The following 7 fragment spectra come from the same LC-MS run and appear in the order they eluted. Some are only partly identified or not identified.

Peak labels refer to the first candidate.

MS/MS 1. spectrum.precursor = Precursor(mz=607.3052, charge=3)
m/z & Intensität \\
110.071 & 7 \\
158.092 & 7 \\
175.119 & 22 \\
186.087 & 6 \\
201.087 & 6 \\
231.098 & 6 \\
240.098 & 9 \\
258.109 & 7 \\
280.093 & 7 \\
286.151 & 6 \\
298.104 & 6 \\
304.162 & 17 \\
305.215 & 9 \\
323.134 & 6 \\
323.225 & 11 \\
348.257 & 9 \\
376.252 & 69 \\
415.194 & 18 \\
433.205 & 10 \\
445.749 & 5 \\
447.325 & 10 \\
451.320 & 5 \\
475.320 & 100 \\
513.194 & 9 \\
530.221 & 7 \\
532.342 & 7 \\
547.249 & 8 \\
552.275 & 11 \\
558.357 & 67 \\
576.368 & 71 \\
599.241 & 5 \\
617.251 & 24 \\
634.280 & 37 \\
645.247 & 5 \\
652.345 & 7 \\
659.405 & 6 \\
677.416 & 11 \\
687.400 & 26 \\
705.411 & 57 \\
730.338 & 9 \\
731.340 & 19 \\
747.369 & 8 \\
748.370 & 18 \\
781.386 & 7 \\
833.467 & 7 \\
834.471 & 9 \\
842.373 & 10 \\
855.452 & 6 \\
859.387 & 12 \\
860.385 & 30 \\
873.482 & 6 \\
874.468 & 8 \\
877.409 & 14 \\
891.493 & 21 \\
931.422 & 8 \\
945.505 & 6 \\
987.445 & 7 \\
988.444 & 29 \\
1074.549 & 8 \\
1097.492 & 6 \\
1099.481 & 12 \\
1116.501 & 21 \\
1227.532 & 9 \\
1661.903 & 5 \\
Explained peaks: none
Peptide call: unidentified

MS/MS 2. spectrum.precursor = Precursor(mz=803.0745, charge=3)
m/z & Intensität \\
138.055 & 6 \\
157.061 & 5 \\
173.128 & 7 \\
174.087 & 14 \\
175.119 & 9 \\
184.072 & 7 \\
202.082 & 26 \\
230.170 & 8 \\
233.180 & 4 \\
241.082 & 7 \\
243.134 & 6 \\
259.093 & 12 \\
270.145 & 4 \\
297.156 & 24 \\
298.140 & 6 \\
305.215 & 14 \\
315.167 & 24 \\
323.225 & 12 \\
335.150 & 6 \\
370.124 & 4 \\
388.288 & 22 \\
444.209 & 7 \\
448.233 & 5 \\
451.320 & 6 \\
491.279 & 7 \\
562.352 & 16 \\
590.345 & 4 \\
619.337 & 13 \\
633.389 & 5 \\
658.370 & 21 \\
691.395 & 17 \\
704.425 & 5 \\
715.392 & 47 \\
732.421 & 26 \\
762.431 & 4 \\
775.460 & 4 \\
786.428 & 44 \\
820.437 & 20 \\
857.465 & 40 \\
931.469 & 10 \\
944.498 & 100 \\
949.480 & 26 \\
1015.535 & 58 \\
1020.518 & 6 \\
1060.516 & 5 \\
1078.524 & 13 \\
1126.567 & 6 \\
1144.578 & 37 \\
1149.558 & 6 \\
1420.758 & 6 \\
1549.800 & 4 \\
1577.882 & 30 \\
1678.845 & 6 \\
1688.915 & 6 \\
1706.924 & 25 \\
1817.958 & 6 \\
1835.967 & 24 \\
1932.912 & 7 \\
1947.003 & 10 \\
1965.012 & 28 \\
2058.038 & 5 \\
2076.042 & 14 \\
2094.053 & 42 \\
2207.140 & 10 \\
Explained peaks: y1 (175.119), y2 (335.150), y3 (448.233), y5 (658.370), y6 (715.392), y7 (786.428), y8 (857.465), y9 (944.498), y10 (1015.535), y11 (1144.578), b2 (202.082), b3 (315.167), b4 (444.209), y11-H2O (1126.567), y16-NH3 (2076.042), b2-H2O (184.072), b3-H2O (297.156), b3-NH3 (298.140), a2 (174.087), int(EE-H2O) (241.082), int(IE) (243.134), int(EE) (259.093), int(EK[TMTpro]) (562.352), int(K[TMTpro]EA) (633.389), int(EEK[TMTpro]) (691.395), int(EK[TMTpro]EA) (762.431), int(EEEK[TMTpro]) (820.437), intact tag (305.215)
Peptide call: NSIEEEEK[TMTpro]EASAAGPIIC[Carbamidomethyl]R (high)
Mods: a TMTpro tag on K8 and carbamidomethylation on C18 | Share of listed intensity explained: 59% | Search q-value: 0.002 | Protein: Proton myo-inositol cotransporter (Slc2a13, Q921A2) | Location: 286-304

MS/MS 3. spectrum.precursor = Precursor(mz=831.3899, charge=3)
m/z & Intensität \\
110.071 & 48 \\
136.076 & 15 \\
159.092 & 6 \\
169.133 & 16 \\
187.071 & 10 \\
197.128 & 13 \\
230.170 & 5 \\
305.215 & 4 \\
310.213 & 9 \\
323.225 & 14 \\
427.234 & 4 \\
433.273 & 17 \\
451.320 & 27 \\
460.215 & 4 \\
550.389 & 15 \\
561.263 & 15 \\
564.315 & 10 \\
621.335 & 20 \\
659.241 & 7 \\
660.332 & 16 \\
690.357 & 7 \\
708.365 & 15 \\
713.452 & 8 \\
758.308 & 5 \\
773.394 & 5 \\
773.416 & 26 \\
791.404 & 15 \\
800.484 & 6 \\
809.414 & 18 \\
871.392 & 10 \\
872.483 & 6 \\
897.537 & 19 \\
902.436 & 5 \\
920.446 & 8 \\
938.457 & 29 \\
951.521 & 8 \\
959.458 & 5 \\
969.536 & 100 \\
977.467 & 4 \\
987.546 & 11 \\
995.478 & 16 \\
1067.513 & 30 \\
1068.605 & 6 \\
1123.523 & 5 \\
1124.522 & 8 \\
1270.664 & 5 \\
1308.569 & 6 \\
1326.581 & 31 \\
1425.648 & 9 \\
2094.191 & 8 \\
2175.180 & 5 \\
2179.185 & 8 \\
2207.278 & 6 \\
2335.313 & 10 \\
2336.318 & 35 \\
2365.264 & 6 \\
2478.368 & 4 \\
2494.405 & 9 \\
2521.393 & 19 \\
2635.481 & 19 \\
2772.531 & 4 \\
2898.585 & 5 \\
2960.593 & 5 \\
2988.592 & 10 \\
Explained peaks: y5 (659.241), y6 (758.308), y7 (871.392), y9 (1067.513), b1 (433.273), b2 (564.315), b3 (621.335), b4 (708.365), b5 (809.414), b6 (938.457), b7 (995.478), b8 (1124.522), b10 (1326.581), b11 (1425.648), y4-H3PO4 (460.215), y5-H3PO4 (561.263), y6-H3PO4 (660.332), y7-H3PO4 (773.416), y8-H3PO4 (872.483), y9-H3PO4 (969.536), y10-H3PO4 (1068.605), y12-H3PO4 (1270.664), b4-H2O (690.357), b5-H2O (791.404), b6-H2O (920.446), b7-H2O (977.467), b10-H2O (1308.569), int(VP-CO) (169.133), int(EG) (187.071), int(VP) (197.128), int(PVL) (310.213), intact tag (305.215)
Peptide call: [TMTpro]-QMGSTEGESDVPVLVTSES[Phospho]R (low); alternatively [TMTpro]-QMGSTEGESDVPVLVTS[Phospho]ESR (low)
Localization is not certain.

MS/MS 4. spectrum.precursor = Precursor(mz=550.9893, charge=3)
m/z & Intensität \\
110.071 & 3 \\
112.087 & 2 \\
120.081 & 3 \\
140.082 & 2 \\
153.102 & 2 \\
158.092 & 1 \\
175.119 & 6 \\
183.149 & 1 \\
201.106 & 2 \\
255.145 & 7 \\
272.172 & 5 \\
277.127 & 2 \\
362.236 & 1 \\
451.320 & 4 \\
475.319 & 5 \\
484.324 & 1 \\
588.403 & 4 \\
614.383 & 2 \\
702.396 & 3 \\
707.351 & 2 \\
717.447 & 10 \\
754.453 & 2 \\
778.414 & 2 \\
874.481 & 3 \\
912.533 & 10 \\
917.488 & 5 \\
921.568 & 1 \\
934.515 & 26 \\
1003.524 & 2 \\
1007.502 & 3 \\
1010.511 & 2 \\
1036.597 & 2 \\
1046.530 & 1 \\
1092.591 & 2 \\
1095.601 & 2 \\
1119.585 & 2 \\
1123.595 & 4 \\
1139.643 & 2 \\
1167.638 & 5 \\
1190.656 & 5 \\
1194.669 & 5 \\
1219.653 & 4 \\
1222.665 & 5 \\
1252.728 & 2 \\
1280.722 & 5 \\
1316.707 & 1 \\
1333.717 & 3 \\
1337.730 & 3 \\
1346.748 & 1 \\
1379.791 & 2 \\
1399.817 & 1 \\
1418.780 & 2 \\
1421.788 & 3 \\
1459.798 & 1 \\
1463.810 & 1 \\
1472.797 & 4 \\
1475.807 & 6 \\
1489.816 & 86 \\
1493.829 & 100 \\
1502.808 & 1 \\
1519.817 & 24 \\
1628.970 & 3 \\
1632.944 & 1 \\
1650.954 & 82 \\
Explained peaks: y1 (175.119), y2 (272.172), y4 (484.324), y6 (702.396), y8 (912.533), b1 (362.236), b2 (475.319), b3 (588.403), b7 (1036.597), b8 (1167.638), b9 (1280.722), b10 (1379.791), y1-NH3 (158.092), y2-NH3 (255.145), y9-NH3 (1046.530), a8 (1139.643), a9 (1252.728), prec (1650.954), imm(R-NH3) (112.087)
Peptide call: [TMTpro]-GLIEPISMIVPR and a sodium ion in place of a proton (+21.982 Da), position not fixed by the fragments (low)

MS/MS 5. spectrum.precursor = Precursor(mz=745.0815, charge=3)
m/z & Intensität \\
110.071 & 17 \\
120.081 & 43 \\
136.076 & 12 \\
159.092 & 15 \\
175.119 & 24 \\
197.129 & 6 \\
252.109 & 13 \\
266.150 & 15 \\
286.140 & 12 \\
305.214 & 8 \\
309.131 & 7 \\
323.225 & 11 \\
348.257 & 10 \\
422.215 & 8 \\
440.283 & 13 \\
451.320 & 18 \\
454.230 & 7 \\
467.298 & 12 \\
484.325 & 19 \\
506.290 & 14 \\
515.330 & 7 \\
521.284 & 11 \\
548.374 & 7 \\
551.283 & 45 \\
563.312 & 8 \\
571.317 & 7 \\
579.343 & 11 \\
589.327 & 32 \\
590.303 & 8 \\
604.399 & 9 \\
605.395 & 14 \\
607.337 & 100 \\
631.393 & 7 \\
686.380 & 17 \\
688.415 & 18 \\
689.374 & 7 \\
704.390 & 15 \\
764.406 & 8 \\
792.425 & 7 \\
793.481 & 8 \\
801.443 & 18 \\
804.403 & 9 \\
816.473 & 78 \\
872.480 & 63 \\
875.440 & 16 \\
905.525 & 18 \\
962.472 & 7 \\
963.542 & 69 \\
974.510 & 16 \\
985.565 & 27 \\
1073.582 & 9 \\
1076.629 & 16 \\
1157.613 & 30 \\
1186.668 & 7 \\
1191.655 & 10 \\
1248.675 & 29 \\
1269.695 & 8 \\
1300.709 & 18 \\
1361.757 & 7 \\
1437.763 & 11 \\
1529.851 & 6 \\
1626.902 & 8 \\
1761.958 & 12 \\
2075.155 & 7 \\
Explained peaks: y1 (175.119), y4 (484.325), y5 (631.393), y6 (688.415), y8 (816.473), y9 (963.542), y10 (1076.629), y11 (1191.655), y12 (1248.675), y13 (1361.757), y15 (1529.851), y16 (1626.902), b3 (506.290), b4 (607.337), b5 (704.390), b6 (801.443), b7 (872.480), b8 (985.565), b10 (1157.613), y4-NH3 (467.298), b4-H2O (589.327), b5-H2O (686.380), a4 (579.343), int(PV) (197.129), int(PPA) (266.150), int(STP) (286.140), int(PALGD) (454.230), int(PPALGD) (551.283), imm(F) (120.081), intact tag (305.214)
Peptide call: [TMTpro]-GGSTPPALGDLFAGGFPVLR (high)
Mods: a TMTpro tag on the N-terminus | Share of listed intensity explained: 68% | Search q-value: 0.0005 | Protein: WAS/WASL-interacting protein family member 3 (Wipf3, Q9Z0G8) | Location: 92-111

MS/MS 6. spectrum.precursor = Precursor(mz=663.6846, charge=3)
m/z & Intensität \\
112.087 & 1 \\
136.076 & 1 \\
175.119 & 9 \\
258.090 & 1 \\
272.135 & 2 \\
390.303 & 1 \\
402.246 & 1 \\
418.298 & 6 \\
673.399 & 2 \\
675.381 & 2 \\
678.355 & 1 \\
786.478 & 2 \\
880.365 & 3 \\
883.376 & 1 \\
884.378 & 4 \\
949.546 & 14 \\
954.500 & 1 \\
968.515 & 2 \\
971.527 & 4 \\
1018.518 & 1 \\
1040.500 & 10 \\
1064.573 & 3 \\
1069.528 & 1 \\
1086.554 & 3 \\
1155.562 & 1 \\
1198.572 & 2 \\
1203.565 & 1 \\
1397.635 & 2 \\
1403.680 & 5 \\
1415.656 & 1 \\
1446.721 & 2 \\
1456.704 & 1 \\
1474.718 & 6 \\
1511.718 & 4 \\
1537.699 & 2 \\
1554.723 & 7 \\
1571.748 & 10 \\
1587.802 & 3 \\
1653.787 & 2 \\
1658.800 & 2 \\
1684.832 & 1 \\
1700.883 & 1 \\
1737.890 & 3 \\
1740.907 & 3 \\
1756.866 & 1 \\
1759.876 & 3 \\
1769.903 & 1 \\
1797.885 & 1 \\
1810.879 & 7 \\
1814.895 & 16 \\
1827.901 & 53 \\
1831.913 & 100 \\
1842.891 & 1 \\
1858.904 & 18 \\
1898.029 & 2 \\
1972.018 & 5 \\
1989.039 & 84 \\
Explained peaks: y1 (175.119), y3 (402.246), y6 (673.399), y7 (786.478), y8 (949.546), y9 (1064.573), y13 (1571.748), b1 (418.298), b3 (675.381), b6 (1040.500), b7 (1203.565), b9 (1403.680), b10 (1474.718), b11 (1587.802), b12 (1700.883), y2-NH3 (272.135), y10-NH3 (1198.572), y13-NH3 (1554.723), b10-H2O (1456.704), b13-NH3 (1797.885), a1 (390.303), a10 (1446.721), prec (1989.039), imm(R-NH3) (112.087), imm(Y) (136.076)
Peptide call: [TMTpro]-LPC[Carbamidomethyl]VEDYLSAILNR with a sodium ion in place of a proton (+21.982 Da) (unlocalised) (fairly high)
Protein: Albumin (Alb, P02770) | Location: 470-483

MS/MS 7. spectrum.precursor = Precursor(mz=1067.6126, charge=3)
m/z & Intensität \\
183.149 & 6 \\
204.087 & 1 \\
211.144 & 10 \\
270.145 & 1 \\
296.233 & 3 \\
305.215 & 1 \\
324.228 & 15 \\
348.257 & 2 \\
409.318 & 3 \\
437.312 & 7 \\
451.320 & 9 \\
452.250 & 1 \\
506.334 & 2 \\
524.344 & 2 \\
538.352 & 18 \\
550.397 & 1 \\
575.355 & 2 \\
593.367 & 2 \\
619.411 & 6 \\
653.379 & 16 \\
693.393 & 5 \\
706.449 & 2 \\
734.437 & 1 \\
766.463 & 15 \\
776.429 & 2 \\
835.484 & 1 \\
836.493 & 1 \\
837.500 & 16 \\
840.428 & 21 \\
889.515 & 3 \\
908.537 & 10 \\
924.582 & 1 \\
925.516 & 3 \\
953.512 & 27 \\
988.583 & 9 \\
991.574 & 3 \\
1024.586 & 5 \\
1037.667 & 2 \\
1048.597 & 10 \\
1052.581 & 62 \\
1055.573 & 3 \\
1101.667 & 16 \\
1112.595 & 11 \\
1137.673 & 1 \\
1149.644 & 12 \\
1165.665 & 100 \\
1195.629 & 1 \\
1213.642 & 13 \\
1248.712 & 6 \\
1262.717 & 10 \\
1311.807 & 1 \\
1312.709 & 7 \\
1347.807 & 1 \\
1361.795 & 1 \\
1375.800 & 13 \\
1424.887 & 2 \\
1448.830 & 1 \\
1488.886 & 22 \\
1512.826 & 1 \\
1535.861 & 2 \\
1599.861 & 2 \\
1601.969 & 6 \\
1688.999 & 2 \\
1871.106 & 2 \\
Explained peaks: y1 (451.320), y2 (538.352), y3 (653.379), y4 (766.463), y5 (837.500), y6 (908.537), y7 (1055.573), y8 (1112.595), y9 (1213.642), y10 (1312.709), y12 (1512.826), y13 (1599.861), b4 (840.428), b5 (953.512), b6 (1052.581), b7 (1165.665), b8 (1262.717), b9 (1375.800), b10 (1488.886), b11 (1601.969), b12 (1688.999), y7-CH4SO (991.574), y8-CH4SO (1048.597), y9-CH4SO (1149.644), y9-H2O (1195.629), y10-CH4SO (1248.712), y11-CH4SO (1361.795), y12-CH4SO (1448.830), y13-CH4SO (1535.861), b14-H2O (1871.106), a5 (925.516), a6 (1024.586), a7 (1137.673), a9 (1347.807), int(LP-CO) (183.149), int(LP) (211.144), int(LPL) (324.228), int(LPLI) (437.312), int(PLIIS) (524.344), intact tag (305.215)
Peptide call: [TMTpro]-MLQM[Dioxidation]LVLPLIISSLVTGM[Oxidation]AALDSK[TMTpro] (low); alternatively [TMTpro]-M[Dioxidation]LQMLVLPLIISSLVTGM[Oxidation]AALDSK[TMTpro] (low)
Localization is not certain.
Protein: Excitatory amino acid transporter 1 (Slc1a3, P24942) | Location: 91-114

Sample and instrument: The specimen is from Rattus norvegicus. Conditions of this sample: material: hippocampus; time: aged (70 weeks old at start); tmt mix: ethanol gavage and water gavage rats; fraction: 5. Protein digestion was performed with trypsin. For these measurements the instrument was Q Exactive HF.